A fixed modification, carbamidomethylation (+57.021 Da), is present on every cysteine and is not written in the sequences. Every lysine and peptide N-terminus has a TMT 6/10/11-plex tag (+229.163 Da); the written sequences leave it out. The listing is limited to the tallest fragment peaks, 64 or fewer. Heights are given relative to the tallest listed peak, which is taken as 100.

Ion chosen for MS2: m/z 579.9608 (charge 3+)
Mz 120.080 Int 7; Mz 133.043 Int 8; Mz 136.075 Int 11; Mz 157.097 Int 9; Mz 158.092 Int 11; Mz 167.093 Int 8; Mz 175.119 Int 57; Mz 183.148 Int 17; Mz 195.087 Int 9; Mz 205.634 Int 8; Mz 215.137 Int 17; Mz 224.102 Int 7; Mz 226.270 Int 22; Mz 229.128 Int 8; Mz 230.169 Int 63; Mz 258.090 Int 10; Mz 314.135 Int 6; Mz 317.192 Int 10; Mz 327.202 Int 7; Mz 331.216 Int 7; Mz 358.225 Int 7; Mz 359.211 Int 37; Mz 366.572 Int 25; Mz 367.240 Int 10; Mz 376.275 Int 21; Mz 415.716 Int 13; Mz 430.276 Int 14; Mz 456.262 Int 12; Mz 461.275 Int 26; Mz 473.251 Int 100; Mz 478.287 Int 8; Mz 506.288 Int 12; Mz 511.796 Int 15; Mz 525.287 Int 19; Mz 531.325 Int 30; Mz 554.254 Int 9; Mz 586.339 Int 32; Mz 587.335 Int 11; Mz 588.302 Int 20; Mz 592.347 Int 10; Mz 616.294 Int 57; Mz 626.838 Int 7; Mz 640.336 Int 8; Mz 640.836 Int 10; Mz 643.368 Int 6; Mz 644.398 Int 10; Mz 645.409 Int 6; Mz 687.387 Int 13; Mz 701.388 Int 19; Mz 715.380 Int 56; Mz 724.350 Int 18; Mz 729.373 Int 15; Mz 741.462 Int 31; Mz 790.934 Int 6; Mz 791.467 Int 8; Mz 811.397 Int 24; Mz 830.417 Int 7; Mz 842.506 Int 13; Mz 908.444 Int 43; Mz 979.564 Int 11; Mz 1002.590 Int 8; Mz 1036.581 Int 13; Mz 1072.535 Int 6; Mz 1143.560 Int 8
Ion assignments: Imm-C(cam) 133.04 | Imm-Y 136.08 | y1-NH3 158.09 | y1 175.12 | intact tag 230.17 | a1 331.22 | b1 359.21 | b2 456.26 | y4 554.25 | a3 588.30 | b3 616.29 | y6 724.35 | b4 729.37 | y7 811.40 | b5 830.42 | y8 908.44
Possible identities: {"EPCITPSGITYDR": "high"}
Modified residues: only the fixed ones; Backbone bonds with an ion: 9 of 12; Measured neutral mass: 1736.861 Da; Order not fixed by the main ion series: G8-I9, T10-D12

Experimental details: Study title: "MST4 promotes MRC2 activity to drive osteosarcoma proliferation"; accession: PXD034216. Organism(s): Homo sapiens. Experimental condition: strain: SaOS-2; material: osteosarcoma cells; tmt mix: MST4 overexpression and empty vector control, three replicates each. Proteins were proteolysed with trypsin. Mass spectrometer: Orbitrap Fusion. Fragmentation method: HCD.